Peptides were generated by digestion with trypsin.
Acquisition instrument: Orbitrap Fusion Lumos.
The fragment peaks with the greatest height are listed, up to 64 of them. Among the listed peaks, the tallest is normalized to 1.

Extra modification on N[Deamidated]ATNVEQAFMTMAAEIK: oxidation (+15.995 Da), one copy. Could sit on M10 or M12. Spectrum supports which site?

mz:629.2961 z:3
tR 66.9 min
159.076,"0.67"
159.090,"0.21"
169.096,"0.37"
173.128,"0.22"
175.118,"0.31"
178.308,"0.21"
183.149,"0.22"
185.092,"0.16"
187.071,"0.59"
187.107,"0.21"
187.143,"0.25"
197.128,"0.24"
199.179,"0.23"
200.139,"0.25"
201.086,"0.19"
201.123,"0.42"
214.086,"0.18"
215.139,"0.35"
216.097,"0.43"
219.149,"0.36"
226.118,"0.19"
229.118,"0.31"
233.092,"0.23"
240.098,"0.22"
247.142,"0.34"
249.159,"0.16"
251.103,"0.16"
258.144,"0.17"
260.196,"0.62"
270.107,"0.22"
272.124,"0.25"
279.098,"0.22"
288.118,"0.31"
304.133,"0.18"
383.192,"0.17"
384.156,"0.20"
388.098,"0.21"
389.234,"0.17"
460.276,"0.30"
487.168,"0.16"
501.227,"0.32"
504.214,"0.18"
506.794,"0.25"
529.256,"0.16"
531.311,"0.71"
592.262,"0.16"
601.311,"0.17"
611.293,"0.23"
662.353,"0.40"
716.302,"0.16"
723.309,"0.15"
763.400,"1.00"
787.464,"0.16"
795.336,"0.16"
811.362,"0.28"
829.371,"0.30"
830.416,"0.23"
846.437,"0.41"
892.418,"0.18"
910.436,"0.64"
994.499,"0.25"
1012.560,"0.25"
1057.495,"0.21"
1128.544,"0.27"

M10, not M12, is consistent with y6 at 662.353 and y7 at 763.400. The peptide is N[Deamidated]ATNVEQAFM[Oxidation]TMAAEIK; the site is M10.

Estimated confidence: 98%
Assignments: 159.076 [a2]; 187.071 [b2]; 201.086 [AE internal]; 201.123 [VE-CO internal]; 216.097 [TN internal]; 229.118 [VE internal]; 260.196 [y2]; 270.107 [b3-H2O]; 272.124 [AAE internal]; 288.118 [b3]; 304.133 [TMA internal]; 384.156 [b4-H2O]; 389.234 [y3]; 460.276 [y4]; 501.227 [b5]; 529.256 [y9(2+)]; 531.311 [y5]; 662.353 [y6]; 763.400 [y7]; 811.362 [b8-H2O]; 829.371 [b8]; 846.437 [y8-CH4SO]; 892.418 [y8-H2O]; 910.436 [y8]; 1057.495 [y9]; 1128.544 [y10]